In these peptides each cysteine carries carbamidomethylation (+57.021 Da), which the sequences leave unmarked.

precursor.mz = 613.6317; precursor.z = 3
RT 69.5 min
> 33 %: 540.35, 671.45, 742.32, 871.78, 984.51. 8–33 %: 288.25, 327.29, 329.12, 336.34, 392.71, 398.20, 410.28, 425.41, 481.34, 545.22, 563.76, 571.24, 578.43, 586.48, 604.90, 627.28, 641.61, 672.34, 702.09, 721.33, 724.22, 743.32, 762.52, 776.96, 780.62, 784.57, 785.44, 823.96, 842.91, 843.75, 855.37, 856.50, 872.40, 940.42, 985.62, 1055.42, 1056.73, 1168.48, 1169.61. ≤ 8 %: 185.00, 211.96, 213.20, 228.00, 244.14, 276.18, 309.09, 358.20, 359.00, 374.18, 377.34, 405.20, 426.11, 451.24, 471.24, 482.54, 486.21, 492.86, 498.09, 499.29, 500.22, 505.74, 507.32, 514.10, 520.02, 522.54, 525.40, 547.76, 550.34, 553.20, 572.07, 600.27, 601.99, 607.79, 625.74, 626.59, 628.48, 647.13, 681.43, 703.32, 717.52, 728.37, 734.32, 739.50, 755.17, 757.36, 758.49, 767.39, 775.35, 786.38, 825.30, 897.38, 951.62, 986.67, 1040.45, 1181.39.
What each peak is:
y(2)	288.25
b(4)	327.29
y(8)+++	329.12
y(5)++	336.34
y(6)++	392.71
b(5)	398.20
y(3)	425.41
b(6)-H2O or y(12)+++	481.34
b(6)	499.29
y(4)	540.35
b(7)	627.28
b(13)-H2O++	641.61
y(5)	671.45
y(5) isotope	672.34
y(12)++	721.33
b(8)	742.32
b(8) isotope	743.32
y(6)	784.57
y(6) isotope	785.44
b(16)-H2O++	823.96
y(15)++	842.91
b(9) or y(7)	855.37
y(16)++	871.78
y(8) or b(10)	984.51
b(11)	1055.42
b(12)	1168.48
b(12) isotope	1169.61
Proposed peptides:
1. PGGDATQDLEALMDHLR (99%)
Molecular formula: C76H123N23O28S | Precursor error: +5.7 ppm | Bonds covered: 13 of 16 | Measured neutral mass: 1837.873 Da

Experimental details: Species of origin: Cutibacterium granulosum DSM 20700. Proteolysis was carried out with trypsin. The instrument was Orbitrap Fusion Lumos, and the fragmentation method was CID. Fragment m/z values are accurate only to about 0.5.